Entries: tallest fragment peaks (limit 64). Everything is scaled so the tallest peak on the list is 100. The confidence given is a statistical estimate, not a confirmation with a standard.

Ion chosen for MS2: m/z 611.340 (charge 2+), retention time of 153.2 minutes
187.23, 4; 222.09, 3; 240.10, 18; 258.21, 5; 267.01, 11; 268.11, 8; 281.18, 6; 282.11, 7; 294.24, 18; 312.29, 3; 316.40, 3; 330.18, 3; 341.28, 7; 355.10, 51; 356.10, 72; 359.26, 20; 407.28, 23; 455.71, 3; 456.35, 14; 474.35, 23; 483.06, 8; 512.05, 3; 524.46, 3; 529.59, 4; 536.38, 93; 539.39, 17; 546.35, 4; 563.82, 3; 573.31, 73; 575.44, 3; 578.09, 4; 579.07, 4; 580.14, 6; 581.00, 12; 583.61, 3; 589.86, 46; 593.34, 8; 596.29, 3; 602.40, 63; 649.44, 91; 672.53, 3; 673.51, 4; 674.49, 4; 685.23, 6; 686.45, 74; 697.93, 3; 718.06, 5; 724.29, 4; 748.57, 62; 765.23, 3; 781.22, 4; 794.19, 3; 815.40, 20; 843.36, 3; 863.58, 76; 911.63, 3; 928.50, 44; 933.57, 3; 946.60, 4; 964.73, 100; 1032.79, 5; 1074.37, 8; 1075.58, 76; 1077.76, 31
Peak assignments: 294.24 y2 | 407.28 y3 | 536.38 y4 | 649.44 y5 | 748.57 y6 | 863.58 y7 | 964.73 y8 | 483.06 y8 2+ | 1077.76 y9 | 539.39 y9 2+ | 258.21 b2 | 359.26 b3 | 474.35 b4 | 573.31 b5 | 686.45 b6 | 815.40 b7 | 928.50 b8 | 1075.58 b9 | 946.60 y8-H2O | 240.10 b2-H2O | 341.28 b3-H2O | 456.35 b4-H2O | 602.40 p-H2O 2+
Likeliest peptide: [+43.0058]-TITDVIELFK 90%
Modifications: carbamylation on the N-terminus; Matched intensity: 74%; Cleavages seen: 9 of 9; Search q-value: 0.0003; Observed mass: 1220.665 Da

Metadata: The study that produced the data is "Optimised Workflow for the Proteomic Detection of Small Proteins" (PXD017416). The specimen is from Bacillus subtilis subsp. subtilis str. 168. The sample: strain: 168 trp+; material: cells; extract: Lys-C digest; method: LTQ Orbitrap Elite, CID. Note that fragmentation was by CID. Fragment m/z values are accurate only to about 0.5.